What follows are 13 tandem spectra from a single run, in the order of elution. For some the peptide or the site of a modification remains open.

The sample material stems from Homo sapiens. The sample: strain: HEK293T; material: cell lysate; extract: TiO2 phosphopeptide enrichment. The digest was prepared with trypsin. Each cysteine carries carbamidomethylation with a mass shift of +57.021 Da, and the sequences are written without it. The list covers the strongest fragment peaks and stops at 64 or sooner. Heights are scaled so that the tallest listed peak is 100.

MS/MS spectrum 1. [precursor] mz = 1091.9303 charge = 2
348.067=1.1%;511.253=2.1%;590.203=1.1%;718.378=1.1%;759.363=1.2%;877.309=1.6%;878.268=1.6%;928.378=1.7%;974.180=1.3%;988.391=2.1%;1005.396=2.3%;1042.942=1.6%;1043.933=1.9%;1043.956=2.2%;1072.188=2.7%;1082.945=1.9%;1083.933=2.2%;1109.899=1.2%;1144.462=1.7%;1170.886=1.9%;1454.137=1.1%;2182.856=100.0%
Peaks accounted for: 590.20 b7-NH3, 1042.94 parent-H3PO4^2, 1144.46 y12, 2182.86 parent
Peptide: SSGNSSSSGSGSGSTSAGSSS[+79.9663]PGAR
Match confidence: 0.30
Close rivals: SSGNSSSSGSGSGSTSAGSS[+79.9663]SPGAR [0.05]; SSGNSSSSGSGSGSTSAGS[+79.9663]SSPGAR [0.05]; SSGNSSSSGSGSGSTS[+79.9663]AGSSSPGAR [0.05]

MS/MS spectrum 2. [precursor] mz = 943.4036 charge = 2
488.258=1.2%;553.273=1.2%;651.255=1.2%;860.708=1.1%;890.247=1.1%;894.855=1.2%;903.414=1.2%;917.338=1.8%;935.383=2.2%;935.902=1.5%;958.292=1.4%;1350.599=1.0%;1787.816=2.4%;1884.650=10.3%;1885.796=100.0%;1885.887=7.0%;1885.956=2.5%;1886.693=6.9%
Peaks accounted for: 1885.80 parent
Peptide: IHTGEKPY[+79.9663]ECVQCGK
Match confidence: 0.35
Close rivals: IHT[+79.9663]GEKPYECVQCGK [0.25]

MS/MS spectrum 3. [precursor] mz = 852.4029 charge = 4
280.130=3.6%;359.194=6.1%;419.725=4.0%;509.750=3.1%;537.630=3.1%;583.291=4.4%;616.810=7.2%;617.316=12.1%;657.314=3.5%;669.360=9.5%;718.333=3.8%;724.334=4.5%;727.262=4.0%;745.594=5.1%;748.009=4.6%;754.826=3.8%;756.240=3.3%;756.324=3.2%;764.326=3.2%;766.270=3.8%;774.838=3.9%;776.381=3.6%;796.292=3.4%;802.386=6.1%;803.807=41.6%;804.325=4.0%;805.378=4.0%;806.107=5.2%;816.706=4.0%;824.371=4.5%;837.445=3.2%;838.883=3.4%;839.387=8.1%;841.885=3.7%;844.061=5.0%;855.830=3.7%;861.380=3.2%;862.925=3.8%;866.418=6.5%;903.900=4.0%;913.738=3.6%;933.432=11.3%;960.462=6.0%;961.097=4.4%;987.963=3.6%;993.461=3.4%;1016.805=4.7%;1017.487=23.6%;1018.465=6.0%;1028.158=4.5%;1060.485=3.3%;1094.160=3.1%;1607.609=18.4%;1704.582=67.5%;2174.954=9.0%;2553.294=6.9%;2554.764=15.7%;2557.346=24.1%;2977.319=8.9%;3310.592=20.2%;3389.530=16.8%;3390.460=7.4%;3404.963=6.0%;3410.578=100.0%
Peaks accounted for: 359.19 b3, 583.29 b12^2, 616.81 y13^2, 669.36 b7, 748.01 y23^3, 776.38 y8, 837.45 b9, 862.93 b18^2, 1016.81 y32^3, 1017.49 y11, 2174.95 b22, 2977.32 y31
Peptide: KTEAPAAPAAQETKSDGAPAS[+79.9663]DSKPGSSEAAPSSK
Match confidence: 0.50
Close rivals: KTEAPAAPAAQETKS[+79.9663]DGAPASDSKPGSSEAAPSSK [0.20]; KTEAPAAPAAQET[+79.9663]KSDGAPASDSKPGSSEAAPSSK [0.10]
Protein: Brain acid soluble protein 1 (BASP1, P80723)

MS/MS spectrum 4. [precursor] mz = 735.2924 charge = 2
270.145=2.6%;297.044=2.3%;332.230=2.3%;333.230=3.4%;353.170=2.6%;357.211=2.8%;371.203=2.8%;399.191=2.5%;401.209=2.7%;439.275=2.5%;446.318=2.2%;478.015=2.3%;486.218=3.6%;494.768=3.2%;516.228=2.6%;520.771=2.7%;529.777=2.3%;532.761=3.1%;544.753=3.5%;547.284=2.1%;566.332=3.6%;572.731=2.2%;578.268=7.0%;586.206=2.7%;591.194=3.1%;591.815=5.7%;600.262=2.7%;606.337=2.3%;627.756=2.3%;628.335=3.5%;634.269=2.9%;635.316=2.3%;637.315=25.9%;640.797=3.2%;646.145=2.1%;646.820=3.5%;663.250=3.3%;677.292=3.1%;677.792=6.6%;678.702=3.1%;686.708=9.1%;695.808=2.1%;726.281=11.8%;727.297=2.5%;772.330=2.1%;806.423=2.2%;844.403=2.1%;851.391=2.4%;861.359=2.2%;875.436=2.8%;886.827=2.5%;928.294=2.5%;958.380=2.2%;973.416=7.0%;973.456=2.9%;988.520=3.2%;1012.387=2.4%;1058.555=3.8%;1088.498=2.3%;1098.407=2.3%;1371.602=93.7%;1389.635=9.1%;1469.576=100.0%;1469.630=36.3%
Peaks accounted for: 332.23 y3, 399.19 b4-H3PO4, 486.22 b5-H3PO4, 494.77 y9-H3PO4^2, 578.27 y10-H3PO4^2, 600.26 b6-H3PO4, 726.28 parent-H2O^2, 772.33 y6, 875.44 y8-H3PO4, 973.42 y8, 988.52 y9-H3PO4, 1469.58 parent
Peptide: SES[+79.9663]LSNCS[+79.9663]IGKK
Match confidence: 0.65
Close rivals: S[+79.9663]ESLSNCS[+79.9663]IGKK [0.15]; SES[+79.9663]LS[+79.9663]NCSIGKK [0.05]
Protein: Ankyrin repeat and SAM domain-containing protein 1A (ANKS1A, Q92625)

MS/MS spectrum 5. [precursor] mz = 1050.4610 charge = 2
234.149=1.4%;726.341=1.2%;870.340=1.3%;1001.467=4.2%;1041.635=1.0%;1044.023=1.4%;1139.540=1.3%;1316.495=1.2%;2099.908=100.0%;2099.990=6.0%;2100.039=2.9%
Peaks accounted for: 234.15 y2, 1001.47 parent-H3PO4^2, 2099.91 parent
Peptide: MRPNSNT[+79.9663]PVNETATASDSK
Match confidence: 0.20
Close rivals: MRPNSNTPVNETATAS[+79.9663]DSK [0.15]; MRPNS[+79.9663]NTPVNETATASDSK [0.10]; MRPNSNTPVNET[+79.9663]ATASDSK [0.05]

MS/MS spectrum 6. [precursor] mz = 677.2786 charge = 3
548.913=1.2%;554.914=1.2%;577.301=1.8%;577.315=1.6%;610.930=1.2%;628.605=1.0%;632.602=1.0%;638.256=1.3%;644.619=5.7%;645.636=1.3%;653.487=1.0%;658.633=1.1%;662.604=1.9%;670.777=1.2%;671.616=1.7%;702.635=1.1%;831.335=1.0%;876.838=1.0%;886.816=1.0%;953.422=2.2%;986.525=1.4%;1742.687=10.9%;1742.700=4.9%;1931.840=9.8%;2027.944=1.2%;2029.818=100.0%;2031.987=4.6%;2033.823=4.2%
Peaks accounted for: 577.30 y5, 644.62 parent-H3PO4^3, 831.34 y7, 876.84 b14^2, 953.42 b7, 1742.69 y14, 2029.82 parent
Peptide: TWHERDQDMSS[+79.9663]PTTMK
Match confidence: 0.70
Close rivals: TWHERDQDMS[+79.9663]SPTTMK [0.20]
Protein: Nuclear factor 1 B-type (NFIB, O00712)

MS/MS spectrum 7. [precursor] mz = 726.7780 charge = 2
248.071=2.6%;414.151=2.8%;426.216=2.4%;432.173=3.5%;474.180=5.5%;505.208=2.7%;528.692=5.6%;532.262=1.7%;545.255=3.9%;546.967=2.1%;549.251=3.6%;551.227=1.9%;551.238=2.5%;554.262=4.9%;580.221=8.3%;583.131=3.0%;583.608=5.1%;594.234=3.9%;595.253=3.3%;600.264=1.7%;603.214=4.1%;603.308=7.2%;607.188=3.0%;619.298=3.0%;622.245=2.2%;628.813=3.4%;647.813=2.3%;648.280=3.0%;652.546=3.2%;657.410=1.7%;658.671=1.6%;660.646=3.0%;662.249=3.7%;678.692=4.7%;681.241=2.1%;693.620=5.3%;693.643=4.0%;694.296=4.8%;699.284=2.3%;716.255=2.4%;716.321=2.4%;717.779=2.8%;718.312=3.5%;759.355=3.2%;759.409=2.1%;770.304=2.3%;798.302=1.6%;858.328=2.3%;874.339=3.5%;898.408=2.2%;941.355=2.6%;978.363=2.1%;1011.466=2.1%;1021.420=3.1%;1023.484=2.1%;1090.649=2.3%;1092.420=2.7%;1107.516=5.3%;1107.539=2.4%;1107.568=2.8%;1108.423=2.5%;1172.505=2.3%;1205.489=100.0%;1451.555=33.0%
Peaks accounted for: 248.07 b2, 414.15 b4-H2O, 554.26 y11-H3PO4^2, 594.23 y11-H2O^2, 716.26 y6, 717.78 parent-H2O^2, 874.34 y8, 1107.52 y11-H3PO4, 1108.42 y10, 1205.49 y11
Peptide: SCPSFSAS[+79.9663]SEGTR
Match confidence: 0.35
Close rivals: SCPSFSASS[+79.9663]EGTR [0.25]; SCPSFSASSEGT[+79.9663]R [0.20]; SCPSFS[+79.9663]ASSEGTR [0.05]
Protein: Deoxycytidine kinase (DCK, P27707)

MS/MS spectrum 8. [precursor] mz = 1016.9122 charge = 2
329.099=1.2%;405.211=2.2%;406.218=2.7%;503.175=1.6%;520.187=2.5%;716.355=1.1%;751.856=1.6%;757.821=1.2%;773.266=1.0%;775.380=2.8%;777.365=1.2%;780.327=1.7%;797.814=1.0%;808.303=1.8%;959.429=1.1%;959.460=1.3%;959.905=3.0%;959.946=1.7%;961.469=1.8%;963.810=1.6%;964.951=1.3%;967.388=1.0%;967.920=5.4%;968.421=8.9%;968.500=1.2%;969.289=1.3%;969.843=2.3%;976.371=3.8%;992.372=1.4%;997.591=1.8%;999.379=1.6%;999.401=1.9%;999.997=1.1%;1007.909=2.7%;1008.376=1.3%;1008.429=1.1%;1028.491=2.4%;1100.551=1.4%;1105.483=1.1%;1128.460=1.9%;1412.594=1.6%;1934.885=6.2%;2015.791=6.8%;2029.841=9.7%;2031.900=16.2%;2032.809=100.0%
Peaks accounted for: 405.21 y3, 520.19 b5, 751.86 y14-H3PO4^2, 775.38 y6, 959.46 y8, 959.91 y17^2, 967.92 parent-H3PO4^2, 968.42 parent-H3PO4^2 M+1, 976.37 b10-H3PO4, 1007.91 parent-H2O^2, 1028.49 y9-H3PO4, 1412.59 y12, 2032.81 parent
Peptide: NCSASTSQAS[+79.9663]PSPCITER
Match confidence: 0.80
Close rivals: none in contention

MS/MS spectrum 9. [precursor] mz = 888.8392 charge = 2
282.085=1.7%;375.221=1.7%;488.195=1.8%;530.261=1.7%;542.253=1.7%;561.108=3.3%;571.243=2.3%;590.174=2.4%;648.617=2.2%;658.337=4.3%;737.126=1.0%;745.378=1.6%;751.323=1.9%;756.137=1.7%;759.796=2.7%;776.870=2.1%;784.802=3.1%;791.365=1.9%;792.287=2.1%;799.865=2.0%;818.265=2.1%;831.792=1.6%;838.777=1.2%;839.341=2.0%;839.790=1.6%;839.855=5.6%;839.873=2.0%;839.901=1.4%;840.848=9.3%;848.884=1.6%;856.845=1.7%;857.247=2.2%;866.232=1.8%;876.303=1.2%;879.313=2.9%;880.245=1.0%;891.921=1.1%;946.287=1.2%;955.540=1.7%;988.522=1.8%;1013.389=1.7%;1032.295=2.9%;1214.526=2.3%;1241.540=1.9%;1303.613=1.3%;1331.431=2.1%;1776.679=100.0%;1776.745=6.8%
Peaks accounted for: 375.22 y3, 658.34 y6, 745.38 y7, 839.86 parent-H3PO4^2, 1032.30 b9, 1241.54 y11, 1331.43 b12, 1776.68 parent
Peptide: S[+79.9663]SGHSSS[+79.9663]ELSPDAVEK
Match confidence: 0.30
Close rivals: S[+79.9663]SGHSS[+79.9663]SELSPDAVEK [0.20]; SSGHS[+79.9663]SS[+79.9663]ELSPDAVEK [0.10]; SS[+79.9663]GHSSS[+79.9663]ELSPDAVEK [0.10]

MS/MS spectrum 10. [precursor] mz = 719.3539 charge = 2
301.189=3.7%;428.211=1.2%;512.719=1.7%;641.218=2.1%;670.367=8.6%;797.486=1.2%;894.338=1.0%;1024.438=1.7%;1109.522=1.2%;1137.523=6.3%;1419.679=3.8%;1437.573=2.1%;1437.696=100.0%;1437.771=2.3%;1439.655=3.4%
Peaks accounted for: 301.19 y3, 428.21 b4-H3PO4, 512.72 b9^2, 641.22 b5, 670.37 parent-H3PO4^2, 797.49 y8, 894.34 b8-NH3, 1024.44 b9, 1109.52 a10, 1137.52 b10, 1437.70 parent
Peptide: KTS[+79.9663]EDQAAILPGK
Match confidence: 0.50
Close rivals: KT[+79.9663]SEDQAAILPGK [0.40]
Protein: Nuclear factor of activated T-cells, cytoplasmic 3 (NFATC3, Q12968)

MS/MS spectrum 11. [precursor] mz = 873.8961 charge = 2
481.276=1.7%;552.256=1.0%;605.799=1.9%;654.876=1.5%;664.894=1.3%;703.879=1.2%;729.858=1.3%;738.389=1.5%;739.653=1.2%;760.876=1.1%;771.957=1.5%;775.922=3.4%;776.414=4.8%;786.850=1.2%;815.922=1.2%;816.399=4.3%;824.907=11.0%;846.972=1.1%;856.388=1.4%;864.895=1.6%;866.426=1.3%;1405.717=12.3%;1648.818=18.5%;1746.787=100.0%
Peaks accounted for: 552.26 y4, 786.85 b14^2, 824.91 parent-H3PO4^2, 864.90 parent-H2O^2, 866.43 y7, 1405.72 y12, 1746.79 parent
Peptide: SSS[+79.9663]PVTELASRS[+79.9663]PIR
Match confidence: 0.65
Close rivals: S[+79.9663]SSPVTELASRS[+79.9663]PIR [0.10]; SS[+79.9663]SPVTELASRS[+79.9663]PIR [0.05]
Protein: Serine/arginine repetitive matrix protein 2 (SRRM2, Q9UQ35)

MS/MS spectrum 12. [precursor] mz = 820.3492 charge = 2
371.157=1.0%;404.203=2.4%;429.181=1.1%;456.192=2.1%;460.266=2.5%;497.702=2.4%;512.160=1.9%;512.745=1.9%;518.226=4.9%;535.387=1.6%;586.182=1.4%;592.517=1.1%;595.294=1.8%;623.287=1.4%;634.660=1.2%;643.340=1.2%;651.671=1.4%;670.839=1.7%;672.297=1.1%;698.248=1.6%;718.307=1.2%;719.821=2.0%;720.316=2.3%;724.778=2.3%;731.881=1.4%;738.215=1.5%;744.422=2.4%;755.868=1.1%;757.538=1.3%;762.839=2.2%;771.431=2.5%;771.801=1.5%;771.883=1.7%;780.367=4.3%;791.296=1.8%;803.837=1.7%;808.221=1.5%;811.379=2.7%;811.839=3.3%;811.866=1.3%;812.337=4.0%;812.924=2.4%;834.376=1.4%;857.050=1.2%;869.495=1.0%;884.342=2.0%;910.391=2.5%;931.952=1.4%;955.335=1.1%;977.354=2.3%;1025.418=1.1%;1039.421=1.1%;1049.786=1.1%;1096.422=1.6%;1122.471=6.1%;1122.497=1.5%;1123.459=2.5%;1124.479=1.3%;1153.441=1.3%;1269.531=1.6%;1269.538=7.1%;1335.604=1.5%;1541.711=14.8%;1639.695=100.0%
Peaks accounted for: 371.16 b4, 460.27 y3, 512.75 y8-H3PO4^2, 518.23 b5, 724.78 b12-NH3^2, 762.84 y12^2, 811.84 parent-NH3^2, 812.34 parent-NH3^2 M+1, 910.39 y6, 1025.42 y7, 1122.47 y8, 1269.54 y9, 1639.70 parent
Peptide: DSPAFPDS[+79.9663]PWRER
Match confidence: 0.90
Close rivals: none in contention
Protein: Inner centromere protein (INCENP, Q9NQS7)

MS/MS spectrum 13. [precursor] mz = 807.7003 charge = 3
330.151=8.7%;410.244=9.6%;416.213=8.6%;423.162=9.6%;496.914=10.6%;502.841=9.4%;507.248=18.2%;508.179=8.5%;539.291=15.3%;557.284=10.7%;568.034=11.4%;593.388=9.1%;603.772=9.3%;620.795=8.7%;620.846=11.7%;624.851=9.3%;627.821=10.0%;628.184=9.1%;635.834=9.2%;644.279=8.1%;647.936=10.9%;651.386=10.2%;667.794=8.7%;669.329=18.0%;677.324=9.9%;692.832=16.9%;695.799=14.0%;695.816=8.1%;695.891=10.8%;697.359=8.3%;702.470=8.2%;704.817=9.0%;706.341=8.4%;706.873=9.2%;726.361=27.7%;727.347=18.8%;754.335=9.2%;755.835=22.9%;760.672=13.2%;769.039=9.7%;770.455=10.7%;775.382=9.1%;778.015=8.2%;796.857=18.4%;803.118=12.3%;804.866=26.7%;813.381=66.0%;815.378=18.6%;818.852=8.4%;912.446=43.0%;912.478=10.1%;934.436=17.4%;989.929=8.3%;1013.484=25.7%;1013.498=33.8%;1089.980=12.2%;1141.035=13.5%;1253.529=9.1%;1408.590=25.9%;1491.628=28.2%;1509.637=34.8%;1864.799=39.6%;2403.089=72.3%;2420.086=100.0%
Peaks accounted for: 507.25 y9^2, 508.18 KS[+79.9663]PD internal, 539.29 b6-H2O, 557.28 b6, 669.33 y5, 695.80 b14-H2O^2, 704.82 b14^2, 706.34 b15-H3PO4^2, 726.36 y6, 804.87 b16^2, 813.38 y7, 912.45 y8, 1013.50 y9, 1408.59 b14, 1491.63 b15-H2O, 1509.64 b15, 1864.80 y17
Peptide: AATEALGEKS[+79.9663]PDSATVSGYDIMK
Match confidence: 0.70
Close rivals: AATEALGEKSPDS[+79.9663]ATVSGYDIMK [0.15]
Protein: Myosin phosphatase Rho-interacting protein (MPRIP, Q6WCQ1)